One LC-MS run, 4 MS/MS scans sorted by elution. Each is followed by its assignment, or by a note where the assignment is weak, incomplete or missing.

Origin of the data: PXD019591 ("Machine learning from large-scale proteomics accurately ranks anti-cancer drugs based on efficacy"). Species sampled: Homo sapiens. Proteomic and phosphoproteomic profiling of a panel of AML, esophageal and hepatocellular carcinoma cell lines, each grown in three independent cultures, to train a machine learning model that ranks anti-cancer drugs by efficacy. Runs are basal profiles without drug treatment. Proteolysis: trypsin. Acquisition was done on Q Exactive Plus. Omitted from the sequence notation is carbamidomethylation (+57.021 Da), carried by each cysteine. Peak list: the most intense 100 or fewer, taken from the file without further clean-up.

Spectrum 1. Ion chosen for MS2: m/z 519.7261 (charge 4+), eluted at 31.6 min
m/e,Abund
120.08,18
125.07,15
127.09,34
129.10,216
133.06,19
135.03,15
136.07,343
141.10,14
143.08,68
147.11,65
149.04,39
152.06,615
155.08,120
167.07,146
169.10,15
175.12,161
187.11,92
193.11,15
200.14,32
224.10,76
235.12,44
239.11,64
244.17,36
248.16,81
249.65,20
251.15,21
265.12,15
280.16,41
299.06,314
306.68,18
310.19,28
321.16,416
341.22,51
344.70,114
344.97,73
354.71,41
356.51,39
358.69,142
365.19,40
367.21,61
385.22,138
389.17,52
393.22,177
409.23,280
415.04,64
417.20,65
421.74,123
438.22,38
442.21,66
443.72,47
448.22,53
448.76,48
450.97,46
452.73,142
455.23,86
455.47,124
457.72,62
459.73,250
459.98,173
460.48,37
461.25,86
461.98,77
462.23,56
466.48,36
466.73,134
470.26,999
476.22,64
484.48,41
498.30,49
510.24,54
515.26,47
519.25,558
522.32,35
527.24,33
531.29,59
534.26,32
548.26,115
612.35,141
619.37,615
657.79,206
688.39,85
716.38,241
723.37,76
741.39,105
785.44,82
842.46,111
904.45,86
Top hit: TS(ph)S(ph)KHKEDVYENLHTK
Estimated probability: 40%
Other possibilities: T(ph)S(ph)SKHKEDVYENLHTK - 30%; T(ph)SS(ph)KHKEDVYENLHTK - 20%
Positional isomers that this scan does not fully resolve.
Protein: Tyrosine-protein phosphatase non-receptor type 6 (PTPN6, P29350)
Measured neutral mass: 2074.875 Da
Fragment assignments, taking the likeliest candidate: 129.10 y1-H2O, 452.73 y7++, 612.35 y5, 385.22 y3, 741.39 y6, 904.45 y7, 248.16 y2, 723.37 y6-H2O, 147.11 y1, 367.21 y3-H2O, 498.30 y4, 443.72 y7-H2O++, 249.65 y4++, 306.68 y5++, 193.11 y3++

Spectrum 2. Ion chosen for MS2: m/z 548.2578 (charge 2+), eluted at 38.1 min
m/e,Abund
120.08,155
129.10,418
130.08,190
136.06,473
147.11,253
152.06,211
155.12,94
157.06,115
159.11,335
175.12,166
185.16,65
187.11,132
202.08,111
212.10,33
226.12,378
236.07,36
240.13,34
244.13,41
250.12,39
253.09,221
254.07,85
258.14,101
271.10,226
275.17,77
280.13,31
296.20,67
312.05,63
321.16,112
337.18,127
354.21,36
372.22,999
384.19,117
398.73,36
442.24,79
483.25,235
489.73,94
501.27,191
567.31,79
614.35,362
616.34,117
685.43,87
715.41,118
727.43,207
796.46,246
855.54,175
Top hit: NSS(ph)LLEPQK
Estimated probability: 99%
Molecular formula: C43H75N12O19P
Protein: Mis18-binding protein 1 (MIS18BP1, Q6P0N0)
Measured neutral mass: 1094.501 Da
Fragment assignments: 372.22 y3, 129.10 y1-H2O, 226.12 int PQ, 614.35 y5, 147.11 y1, 796.46 y7-H3PO4, 483.25 y4-H2O, 271.10 b3-H3PO4, 727.43 y6, 501.27 y4, 130.08 y1-NH3, 384.19 b4-H3PO4, 202.08 b2, 258.14 y2-NH3, 442.24 y8-H3PO4++, 275.17 y2, 354.21 y3-H2O, 398.73 y7-H3PO4++

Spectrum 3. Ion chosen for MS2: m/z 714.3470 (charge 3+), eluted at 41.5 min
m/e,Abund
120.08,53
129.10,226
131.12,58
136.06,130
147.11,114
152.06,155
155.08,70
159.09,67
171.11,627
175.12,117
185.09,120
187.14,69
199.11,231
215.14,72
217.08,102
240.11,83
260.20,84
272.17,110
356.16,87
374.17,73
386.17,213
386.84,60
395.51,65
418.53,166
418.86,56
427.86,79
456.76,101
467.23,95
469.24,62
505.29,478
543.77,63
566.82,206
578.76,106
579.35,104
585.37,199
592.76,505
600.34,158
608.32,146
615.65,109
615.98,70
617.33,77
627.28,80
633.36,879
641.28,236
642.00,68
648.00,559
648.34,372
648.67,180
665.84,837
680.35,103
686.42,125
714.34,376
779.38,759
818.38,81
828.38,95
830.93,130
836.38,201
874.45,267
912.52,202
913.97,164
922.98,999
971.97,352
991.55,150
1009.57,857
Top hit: TPPSTTVGSHS(ph)PPETPVLTR
Estimated probability: 75%
Other possibilities: TPPSTTVGS(ph)HSPPETPVLTR - 15%
Positional isomers that this scan does not fully resolve.
Protein: MYND-type zinc finger-containing chromatin reader ZMYND8 (ZMYND8, Q9ULU4)
Measured neutral mass: 2140.019 Da
Fragment assignments, taking the likeliest candidate: 922.98 y18-H3PO4++, 1009.57 y9, 171.11 a2, 505.29 y9++, 971.97 y18++, 874.45 y17-H3PO4++, 199.11 b2, 912.52 y8, 585.37 y5, 991.55 y9-H2O, 608.32 y11-H3PO4++, 830.93 y16-H3PO4++, 686.42 y6, 175.12 y1, 680.35 y13-H3PO4++, 456.76 y8++

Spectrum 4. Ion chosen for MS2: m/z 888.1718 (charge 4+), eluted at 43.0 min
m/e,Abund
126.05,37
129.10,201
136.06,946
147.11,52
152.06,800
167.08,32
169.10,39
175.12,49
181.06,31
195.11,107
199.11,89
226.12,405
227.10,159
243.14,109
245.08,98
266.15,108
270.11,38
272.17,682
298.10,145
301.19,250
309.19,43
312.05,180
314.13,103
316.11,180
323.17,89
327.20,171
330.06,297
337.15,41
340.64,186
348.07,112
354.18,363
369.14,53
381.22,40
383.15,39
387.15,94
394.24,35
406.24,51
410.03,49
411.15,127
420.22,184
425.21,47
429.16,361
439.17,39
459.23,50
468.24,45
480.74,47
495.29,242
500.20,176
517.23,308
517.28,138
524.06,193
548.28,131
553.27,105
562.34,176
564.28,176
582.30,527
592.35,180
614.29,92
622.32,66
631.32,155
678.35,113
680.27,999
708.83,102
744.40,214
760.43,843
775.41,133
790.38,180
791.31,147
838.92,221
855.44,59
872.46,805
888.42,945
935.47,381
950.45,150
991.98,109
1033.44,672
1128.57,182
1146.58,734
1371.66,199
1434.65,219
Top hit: EDAAPTKPAPPAPPPPQNLQPESDAPQQPGSS(ph)PR
Estimated probability: 75%
Other possibilities: EDAAPTKPAPPAPPPPQNLQPESDAPQQPGS(ph)SPR - 10%
Positional isomers that this scan does not fully resolve.
Protein: Nuclear receptor corepressor 2 (NCOR2, Q9Y618)
Measured neutral mass: 3548.658 Da
Fragment assignments, taking the likeliest candidate: 680.27 y6, 1146.58 b12, 272.17 y2, 1033.44 y9, 582.30 y6-H3PO4, 935.47 y9-H3PO4, 354.18 int PQQ, 429.16 int PESD, 517.23 y9++, 495.29 int PTKPA, 1434.65 y14-H3PO4, 1371.66 b27++, 340.64 y6++, 420.22 int PPPQ, 1128.57 b12-H2O, 592.35 int PTKPAP, 316.11 b3, 500.20 int PESDA, 327.20 int PTK, 631.32 int PPPPQN, 791.31 y7-NH3, 298.10 b3-H2O, 678.35 int PPQNLQ, 266.15 int PAP, 314.13 int PES, 245.08 b2, 387.15 b4, 323.17 int PPQ, 622.32 b13++, 369.14 b4-H2O, 175.12 y1, 425.21 int APQQ, 480.74 b10-H2O++, 468.24 y9-H3PO4++, 309.19 int PTK-H2O, 439.17 y3, 394.24 int KPAP